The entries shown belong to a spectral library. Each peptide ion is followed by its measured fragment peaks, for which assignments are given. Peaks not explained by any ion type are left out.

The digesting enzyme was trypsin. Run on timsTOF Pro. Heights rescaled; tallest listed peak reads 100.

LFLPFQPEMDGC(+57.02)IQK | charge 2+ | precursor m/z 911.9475
233.164 2 a2
245.126 1 int. PF
261.157 5 b2
358.212 1 int. FLP
373.186 12 int. PFQ
374.242 4 b3
388.255 1 y3
471.294 1 b4
486.271 4 int. LPFQ
603.267 3 y10++
605.306 5 y5
618.363 2 b5
718.425 2 a6
720.331 3 y6
746.422 12 b6
851.373 3 y7
980.416 1 y8
1077.468 43 y9
1187.517 4 y10-H2O
1188.503 2 y10-NH3
1205.529 4 y10
1352.599 2 y11
1449.650 100 y12
1545.708 2 y13-NH3
1562.732 32 y13
1822.885 11 parent
Confidence: 0.99

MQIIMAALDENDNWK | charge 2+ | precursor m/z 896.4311
355.234 60 int. QII
373.189 31 b3
676.302 33 y5
805.345 26 y6
887.912 25 parent-NH3++
920.368 38 y7
1033.449 27 y8
1104.495 57 y9
1175.527 100 y10
Confidence: 0.90